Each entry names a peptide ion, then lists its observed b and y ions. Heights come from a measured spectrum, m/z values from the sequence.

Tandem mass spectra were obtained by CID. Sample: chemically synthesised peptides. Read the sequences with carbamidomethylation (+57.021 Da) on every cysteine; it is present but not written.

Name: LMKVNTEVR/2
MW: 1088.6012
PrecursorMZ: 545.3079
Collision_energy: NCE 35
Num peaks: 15
175.1190 4 y1
245.1318 4 b2
274.1874 24 y2
373.2268 6 b3
403.2299 3 y3
423.2456 100 y7 2+
472.2952 28 b4
488.7658 22 y8 2+
504.2776 8 y4
586.3381 3 b5
618.3206 47 y5
717.3890 64 y6
816.4284 17 b7
845.4839 35 y7
915.4968 4 b8

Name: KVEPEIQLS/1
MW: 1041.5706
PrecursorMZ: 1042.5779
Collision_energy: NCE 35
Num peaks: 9
357.2133 1 b3
460.2766 1 y4
583.3086 9 b5
686.3719 49 y6
696.3926 32 b6
815.4146 7 y7
824.4512 32 b7
914.4829 2 y8
937.5353 100 b8

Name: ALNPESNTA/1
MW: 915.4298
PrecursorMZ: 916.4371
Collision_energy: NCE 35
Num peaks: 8
392.1776 2 y4
525.2667 8 b5
612.2988 12 b6
618.2729 100 y6
726.3417 21 b7
732.3159 24 y7
827.3893 38 b8
845.4000 2 y8

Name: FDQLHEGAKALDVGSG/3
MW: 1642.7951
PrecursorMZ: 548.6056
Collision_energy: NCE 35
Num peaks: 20
163.0713 3 y2
220.0928 3 y3
263.1026 5 b2
319.1612 3 y4
391.1612 3 b3
434.1881 6 y5
449.7063 5 b8 2+
504.2453 6 b4
605.8144 13 b11 2+
618.3093 8 y7
627.3279 5 y13 2+
641.3042 3 b5
663.3279 100 b12 2+
691.3572 13 y14 2+
712.8621 48 b13 2+
741.3728 73 b14 2+
748.8706 3 y15 2+
770.3468 3 b6
784.8888 29 b15 2+
898.4053 3 b8